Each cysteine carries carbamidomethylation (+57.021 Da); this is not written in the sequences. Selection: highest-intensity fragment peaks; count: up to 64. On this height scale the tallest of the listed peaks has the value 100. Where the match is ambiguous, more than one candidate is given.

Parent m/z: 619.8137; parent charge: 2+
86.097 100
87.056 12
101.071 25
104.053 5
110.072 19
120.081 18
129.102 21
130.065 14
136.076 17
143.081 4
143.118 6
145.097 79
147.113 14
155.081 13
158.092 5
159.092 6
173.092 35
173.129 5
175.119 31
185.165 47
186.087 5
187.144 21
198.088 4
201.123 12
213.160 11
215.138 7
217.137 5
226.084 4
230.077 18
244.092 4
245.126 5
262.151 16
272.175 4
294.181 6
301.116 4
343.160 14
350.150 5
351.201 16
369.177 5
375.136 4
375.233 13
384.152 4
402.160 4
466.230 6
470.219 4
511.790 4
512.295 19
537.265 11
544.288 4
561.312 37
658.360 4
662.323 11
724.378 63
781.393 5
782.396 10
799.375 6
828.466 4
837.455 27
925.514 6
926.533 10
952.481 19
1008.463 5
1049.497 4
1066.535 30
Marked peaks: 175.119: y1 +R, 262.151: y2 +S, 375.233: y3 +L, 561.312: y4 +W, 724.378: y5 +Y, 837.455: y6 +L, 952.481: y7 +D, 1066.535: y8 +N, 173.092: b2 +TA, 402.160: b4 +ND, 158.092: y1-NH3, 245.126: y2-NH3, 544.288: y4-NH3, 1049.497: y8-NH3, 155.081: b2-H2O, 384.152: b4-H2O, 145.097: a2, 173.129: LS-CO internal, 186.087: AN internal, 201.123: LS internal, 230.077: ND internal, 301.116: AND internal, 343.160: NDL internal, 350.150: YW internal, 86.097: imm L/I, 87.056: imm N, 136.076: imm Y, 159.092: imm W
Ranked matches:
#1 TANDLYWLSR [99%]
Chemical formula: C56H83N15O17; Theoretical neutral mass: 1237.6091 Da; Share of listed intensity explained: 62%; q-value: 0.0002

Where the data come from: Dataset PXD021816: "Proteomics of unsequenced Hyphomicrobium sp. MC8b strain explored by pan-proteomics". The biological material was derived from Hyphomicrobium sp. MC8b. Sample details: strain: MC8b; material: cells; medium: mineral minimal medium; time: exponential phase; genome: PRJEB40967. Digested with trypsin. Source instrument: Q Exactive HF.